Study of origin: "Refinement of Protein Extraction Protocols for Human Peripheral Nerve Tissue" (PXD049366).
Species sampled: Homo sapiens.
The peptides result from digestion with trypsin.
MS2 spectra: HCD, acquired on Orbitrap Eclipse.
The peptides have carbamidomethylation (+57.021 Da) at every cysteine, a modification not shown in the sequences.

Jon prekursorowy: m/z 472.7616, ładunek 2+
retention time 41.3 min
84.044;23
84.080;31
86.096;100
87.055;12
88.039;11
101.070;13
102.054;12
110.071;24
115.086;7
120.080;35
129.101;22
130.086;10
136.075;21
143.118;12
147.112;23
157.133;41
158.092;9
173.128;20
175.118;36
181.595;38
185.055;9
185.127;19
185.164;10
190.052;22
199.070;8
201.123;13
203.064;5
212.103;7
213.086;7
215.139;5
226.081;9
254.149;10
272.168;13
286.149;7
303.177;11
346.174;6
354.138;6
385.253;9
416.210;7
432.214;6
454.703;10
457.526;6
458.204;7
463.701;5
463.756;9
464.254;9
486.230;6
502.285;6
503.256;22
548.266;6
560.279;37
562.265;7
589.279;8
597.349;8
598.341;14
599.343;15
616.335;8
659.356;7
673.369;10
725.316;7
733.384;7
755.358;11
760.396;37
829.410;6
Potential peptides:
  ALSLGAEQR 99%
Modifications: none | Calculated monoisotopic mass: 943.5087 Da | Intensity explained: 44% | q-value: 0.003 | Observed mass: 943.509 Da | Residues the ladder does not order: A1-L2
Annotated peaks:
84.044  imm(E-H2O)
86.096  imm(L/I)
101.070  imm(Q)
102.054  imm(E)
157.133  a2
158.092  y1-NH3
175.118  y1
185.127  b2
254.149  b3-H2O
286.149  y2-NH3
303.177  y2
432.214  y3
463.756  parent-H2O(2+)
464.254  parent-NH3(2+)
486.230  y4-NH3
503.256  y4
560.279  y5
673.369  y6
760.396  y7